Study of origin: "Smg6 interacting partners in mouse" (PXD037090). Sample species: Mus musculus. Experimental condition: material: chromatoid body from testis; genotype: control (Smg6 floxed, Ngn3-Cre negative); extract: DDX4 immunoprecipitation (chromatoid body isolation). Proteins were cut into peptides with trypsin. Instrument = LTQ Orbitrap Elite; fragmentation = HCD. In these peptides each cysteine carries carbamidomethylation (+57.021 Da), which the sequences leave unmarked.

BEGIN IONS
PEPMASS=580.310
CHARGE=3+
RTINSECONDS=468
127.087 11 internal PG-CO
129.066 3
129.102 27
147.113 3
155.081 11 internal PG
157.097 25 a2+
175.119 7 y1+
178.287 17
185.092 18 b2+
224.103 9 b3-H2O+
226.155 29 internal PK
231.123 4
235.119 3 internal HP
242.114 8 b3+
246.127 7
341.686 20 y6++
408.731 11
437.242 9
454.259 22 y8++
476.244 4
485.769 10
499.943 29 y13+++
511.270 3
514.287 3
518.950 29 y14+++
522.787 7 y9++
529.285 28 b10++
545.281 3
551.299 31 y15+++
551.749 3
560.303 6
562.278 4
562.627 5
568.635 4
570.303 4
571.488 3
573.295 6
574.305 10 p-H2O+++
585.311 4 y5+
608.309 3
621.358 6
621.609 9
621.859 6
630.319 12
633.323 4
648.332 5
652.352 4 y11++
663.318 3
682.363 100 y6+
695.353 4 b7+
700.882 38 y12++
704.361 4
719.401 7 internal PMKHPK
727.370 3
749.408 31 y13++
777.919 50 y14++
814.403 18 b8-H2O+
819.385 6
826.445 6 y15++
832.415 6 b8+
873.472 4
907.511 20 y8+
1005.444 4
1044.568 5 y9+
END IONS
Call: SPGPPMKHPKPSVHSR
Certainty: near certain
Chemical formula: C76H123N25O20S
Explained intensity: 74%
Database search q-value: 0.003
Species: Mus musculus
Neutral mass: 1737.908 Da
Termini: one end was not made by the enzyme